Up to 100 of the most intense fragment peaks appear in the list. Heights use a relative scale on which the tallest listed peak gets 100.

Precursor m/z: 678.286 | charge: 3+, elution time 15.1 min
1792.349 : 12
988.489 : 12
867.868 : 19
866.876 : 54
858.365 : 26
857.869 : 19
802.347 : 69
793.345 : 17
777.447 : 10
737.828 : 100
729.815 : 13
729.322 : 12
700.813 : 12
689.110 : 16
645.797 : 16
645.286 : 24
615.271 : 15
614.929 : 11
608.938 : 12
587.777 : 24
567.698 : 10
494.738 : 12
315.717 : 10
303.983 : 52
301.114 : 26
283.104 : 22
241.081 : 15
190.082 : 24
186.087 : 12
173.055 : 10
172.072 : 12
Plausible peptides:
* DGQEEGQDADEEGRNQQK - 0.90
Explained intensity: 65%; Backbone bonds with an ion: 7 of 17; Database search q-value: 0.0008; Neutral mass: 2031.836 Da; Residues the ladder does not order: D1-G2, G6-Q7, A9-D10, E11-K18
Identified fragments: [(988.489, "y8+"), (494.738, "y8++"), (587.777, "y10++"), (645.286, "y11++"), (737.828, "y13++"), (802.347, "y14++"), (866.876, "y15++"), (173.055, "b2+"), (301.114, "b3+"), (700.813, "y12-NH3++"), (729.322, "y13-NH3++"), (793.345, "y14-H2O++"), (857.869, "y15-H2O++"), (858.365, "y15-NH3++"), (283.104, "b3-H2O+"), (186.087, "internal-GQ")]

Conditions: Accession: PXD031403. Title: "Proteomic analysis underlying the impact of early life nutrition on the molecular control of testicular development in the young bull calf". Sample origin: Bos taurus. The sample: material: testes parenchyma. The sample was digested using trypsin. Precursors were fragmented using HCD; instrument: Q Exactive.